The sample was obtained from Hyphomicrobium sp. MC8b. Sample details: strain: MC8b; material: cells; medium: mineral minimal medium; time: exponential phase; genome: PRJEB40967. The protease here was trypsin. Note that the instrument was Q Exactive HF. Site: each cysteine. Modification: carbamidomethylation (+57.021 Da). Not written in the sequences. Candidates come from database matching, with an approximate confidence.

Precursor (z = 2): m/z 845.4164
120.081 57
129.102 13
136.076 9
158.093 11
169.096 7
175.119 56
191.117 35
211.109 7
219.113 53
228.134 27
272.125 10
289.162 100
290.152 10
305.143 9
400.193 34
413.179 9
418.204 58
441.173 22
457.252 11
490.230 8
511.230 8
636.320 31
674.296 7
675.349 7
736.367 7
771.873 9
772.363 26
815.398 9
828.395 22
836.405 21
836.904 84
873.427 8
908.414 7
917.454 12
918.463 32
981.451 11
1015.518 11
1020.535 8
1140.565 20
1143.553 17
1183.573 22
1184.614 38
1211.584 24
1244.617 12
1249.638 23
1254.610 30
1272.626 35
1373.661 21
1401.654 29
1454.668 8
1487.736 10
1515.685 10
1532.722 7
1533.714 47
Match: FAAEAYILNKEEGGR plus a sodium ion in place of a proton (+21.982 Da), site not determined
Probability correct: 0.90
Measured neutral mass: 1688.818 Da
Explained peaks:
- y1, 175.119
- y3, 289.162
- y4, 418.204
- y6, 675.349
- y11, 1249.638
- y13++, 736.367
- y14++, 771.873
- b2, 219.113
- b3, 290.152
- b4, 441.173
- b11, 1272.626
- b12, 1401.654
- b14, 1515.685
- y1-NH3, 158.093
- y4-H2O, 400.193
- y7-NH3, 772.363
- y13-NH3, 1454.668
- b11-H2O, 1254.610
- a2, 191.117
- a4, 413.179
- a11, 1244.617
- a12, 1373.661
- prec-H2O++, 836.405
- prec-NH3++, 836.904
- int. LN, 228.134
- F immonium, 120.081
- Y immonium, 136.076